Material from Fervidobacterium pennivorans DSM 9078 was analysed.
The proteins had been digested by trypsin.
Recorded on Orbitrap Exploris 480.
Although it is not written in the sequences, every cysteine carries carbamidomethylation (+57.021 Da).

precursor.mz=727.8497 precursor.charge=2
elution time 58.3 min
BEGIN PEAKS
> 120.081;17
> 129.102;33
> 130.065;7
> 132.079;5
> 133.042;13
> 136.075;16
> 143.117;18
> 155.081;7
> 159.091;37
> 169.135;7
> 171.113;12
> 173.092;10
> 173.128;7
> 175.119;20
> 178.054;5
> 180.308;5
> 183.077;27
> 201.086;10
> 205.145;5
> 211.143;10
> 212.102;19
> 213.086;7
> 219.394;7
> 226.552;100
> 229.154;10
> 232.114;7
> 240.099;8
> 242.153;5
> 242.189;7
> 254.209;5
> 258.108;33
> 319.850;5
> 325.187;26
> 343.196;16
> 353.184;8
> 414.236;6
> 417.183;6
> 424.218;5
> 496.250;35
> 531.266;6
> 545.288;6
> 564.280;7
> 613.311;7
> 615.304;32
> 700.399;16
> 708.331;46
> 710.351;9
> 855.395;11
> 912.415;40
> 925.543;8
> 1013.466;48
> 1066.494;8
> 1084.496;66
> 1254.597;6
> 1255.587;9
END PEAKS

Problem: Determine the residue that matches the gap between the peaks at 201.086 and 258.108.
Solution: For a gap of 57.022, the match is glycine (G), with residue mass 57.021.

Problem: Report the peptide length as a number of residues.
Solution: It contains 14 residues.

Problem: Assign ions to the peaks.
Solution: y1 at 175.119, y4 at 496.250, y6 at 708.331, y7 at 855.395, y8 at 912.415, y9 at 1013.466, y10 at 1084.496, y12 at 1254.597, b2 at 201.086, b3 at 258.108, y10-H2O at 1066.494, b2-H2O at 183.077, b3-H2O at 240.099, b4-H2O at 353.184, b5-H2O at 424.218, a2 at 173.092, int. GI-CO at 143.117, int. GI at 171.113, int. PD at 213.086, int. GIAT at 343.196, immonium F at 120.081, immonium Y at 136.075

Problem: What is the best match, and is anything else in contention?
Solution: EAGIATGFPDGTYR
Chance of being right: 0.99

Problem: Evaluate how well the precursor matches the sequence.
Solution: +0.7 ppm, based on a calculated m/z of 727.8492.

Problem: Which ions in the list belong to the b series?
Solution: b2 and b3.

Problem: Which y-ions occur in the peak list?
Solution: y1, y4, y6, y7, y8, y9, y10 and y12.

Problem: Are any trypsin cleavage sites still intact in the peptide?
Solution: No missed cleavages.